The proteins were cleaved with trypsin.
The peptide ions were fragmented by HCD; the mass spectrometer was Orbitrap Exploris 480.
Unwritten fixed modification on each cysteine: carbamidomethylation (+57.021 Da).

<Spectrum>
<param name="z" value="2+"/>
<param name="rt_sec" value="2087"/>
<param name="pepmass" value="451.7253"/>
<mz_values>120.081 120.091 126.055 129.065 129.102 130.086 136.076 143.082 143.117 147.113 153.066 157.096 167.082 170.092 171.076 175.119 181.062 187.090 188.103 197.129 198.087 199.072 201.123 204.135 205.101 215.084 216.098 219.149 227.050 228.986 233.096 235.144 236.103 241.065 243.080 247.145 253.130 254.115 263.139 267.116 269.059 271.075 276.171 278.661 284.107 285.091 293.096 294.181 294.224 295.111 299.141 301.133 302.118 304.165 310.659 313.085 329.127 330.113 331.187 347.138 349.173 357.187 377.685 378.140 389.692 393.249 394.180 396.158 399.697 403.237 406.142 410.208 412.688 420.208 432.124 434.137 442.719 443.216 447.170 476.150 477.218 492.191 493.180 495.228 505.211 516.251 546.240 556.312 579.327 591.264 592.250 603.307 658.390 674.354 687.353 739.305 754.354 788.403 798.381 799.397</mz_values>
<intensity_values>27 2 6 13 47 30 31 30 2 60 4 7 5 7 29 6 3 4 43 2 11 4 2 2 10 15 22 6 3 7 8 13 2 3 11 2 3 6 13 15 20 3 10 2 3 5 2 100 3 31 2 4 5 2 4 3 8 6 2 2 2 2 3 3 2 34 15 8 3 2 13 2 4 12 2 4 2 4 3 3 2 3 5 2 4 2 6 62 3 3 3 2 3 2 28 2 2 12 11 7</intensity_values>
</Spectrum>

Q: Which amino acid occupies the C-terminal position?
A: It is lysine (K).

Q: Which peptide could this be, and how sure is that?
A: NTMYVFK (confidence 99%)

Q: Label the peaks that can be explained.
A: 120.081 -> immonium F, 129.102 -> y1-H2O+, 130.086 -> y1-NH3+, 136.076 -> immonium Y, 147.113 -> y1+, 188.103 -> a2+, 198.087 -> b2-H2O+, 199.072 -> b2-NH3+, 205.101 -> TM-CO internal, 215.084 -> TM-H2O internal, 216.098 -> b2+, 219.149 -> VF-CO internal, 233.096 -> TM internal, 235.144 -> YV-CO internal, 247.145 -> VF internal, 263.139 -> YV internal, 267.116 -> MY-CO internal, 276.171 -> y2-H2O+, 278.661 -> y4++, 294.181 -> y2+, 295.111 -> MY internal, 329.127 -> b3-H2O+, 330.113 -> b3-NH3+, 347.138 -> b3+, 393.249 -> y3+, 394.180 -> MYV internal, 396.158 -> TMY internal, 410.208 -> YVF internal, 442.719 -> precursor-H2O++, 443.216 -> precursor-NH3++, 492.191 -> b4-H2O+, 493.180 -> b4-NH3+, 495.228 -> TMYV internal, 556.312 -> y4+, 591.264 -> b5-H2O+, 687.353 -> y5+, 739.305 -> b6-NH3+, 788.403 -> y6+

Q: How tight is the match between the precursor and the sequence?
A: Theoretical m/z = 451.7257, thus error = -0.8 ppm.

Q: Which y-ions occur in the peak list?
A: y1, y2, y3, y4, y5 and y6.